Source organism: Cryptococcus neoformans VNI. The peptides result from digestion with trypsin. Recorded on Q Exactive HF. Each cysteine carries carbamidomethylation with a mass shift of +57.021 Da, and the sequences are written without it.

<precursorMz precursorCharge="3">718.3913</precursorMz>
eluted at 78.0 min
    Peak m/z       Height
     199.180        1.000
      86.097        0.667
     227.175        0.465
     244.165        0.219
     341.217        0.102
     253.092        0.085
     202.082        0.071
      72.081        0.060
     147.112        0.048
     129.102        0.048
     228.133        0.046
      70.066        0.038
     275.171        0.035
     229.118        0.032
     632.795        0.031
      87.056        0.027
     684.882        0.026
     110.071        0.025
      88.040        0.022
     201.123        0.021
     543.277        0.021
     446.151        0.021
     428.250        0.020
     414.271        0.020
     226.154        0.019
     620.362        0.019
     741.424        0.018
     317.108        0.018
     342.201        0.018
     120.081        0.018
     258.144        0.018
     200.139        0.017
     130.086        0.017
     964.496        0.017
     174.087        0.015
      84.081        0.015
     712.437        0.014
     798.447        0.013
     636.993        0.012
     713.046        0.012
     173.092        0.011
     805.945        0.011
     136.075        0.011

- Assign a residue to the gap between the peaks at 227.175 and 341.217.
  The gap comes to 114.042. The residue that fits is asparagine (N), residue mass 114.043.

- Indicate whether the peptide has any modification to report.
  Yes. Modification(s): deamidation on Q8.

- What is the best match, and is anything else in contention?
  LINSDEIQ[Deamidated]SVVRPAGQAVQK - confident

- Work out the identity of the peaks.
  70.066 P immonium | 72.081 V immonium | 84.081 K-NH3 immonium | 86.097 L/I immonium | 87.056 N immonium | 88.040 D immonium | 129.102 y1-H2O | 130.086 y1-NH3 | 147.112 y1 | 174.087 int(NS-CO) | 199.180 a2 | 200.139 int(IN-CO) | 202.082 int(NS) | 227.175 b2 | 228.133 int(IN) | 258.144 y2-NH3 | 275.171 y2 | 317.108 int(NSD) | 341.217 b3 | 428.250 b4 | 446.151 int(NSDE) | 543.277 b5 | 620.362 y12^2 | 684.882 y13^2 | 741.424 y14^2 | 798.447 y8 | 805.945 y15^2